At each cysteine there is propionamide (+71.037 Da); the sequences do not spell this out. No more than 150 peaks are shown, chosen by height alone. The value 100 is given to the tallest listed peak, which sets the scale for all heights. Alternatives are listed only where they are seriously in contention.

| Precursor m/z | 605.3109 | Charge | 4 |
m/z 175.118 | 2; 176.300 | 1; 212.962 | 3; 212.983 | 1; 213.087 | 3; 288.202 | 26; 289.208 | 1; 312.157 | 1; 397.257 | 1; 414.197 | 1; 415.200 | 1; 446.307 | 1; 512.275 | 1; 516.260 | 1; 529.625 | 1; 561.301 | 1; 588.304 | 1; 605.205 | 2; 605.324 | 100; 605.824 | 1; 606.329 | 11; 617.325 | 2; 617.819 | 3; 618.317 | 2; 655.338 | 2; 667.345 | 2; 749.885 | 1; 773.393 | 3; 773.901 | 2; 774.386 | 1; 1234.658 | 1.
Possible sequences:
#1 GGAEVQIFAPDVPQ(deam)M(ox)HVIDHIK | 0.70
#2 GGAEVQIFAPDVPQM(ox)HVIDHIK at M+1 | 0.05
Either deamidation, or the instrument picked a heavier isotope.
Peaks accounted for, taking the likeliest candidate: 397.257 = y3, 512.275 = y4, 617.819 = y10²⁺, 667.345 = y11²⁺, 773.393 = y13²⁺, 414.197 = b5, 655.338 = b7, 312.157 = int(PDV), 618.317 = y10²⁺ iso1, 773.901 = y13²⁺ iso1

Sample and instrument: Sampled organism(s): Bos taurus. Sample conditions: strain: German Holstein; material: kidney cortex and medulla; medium: total mixed ration, 15% crude protein. The digestion used trypsin. For these measurements the instrument was Q Exactive HF.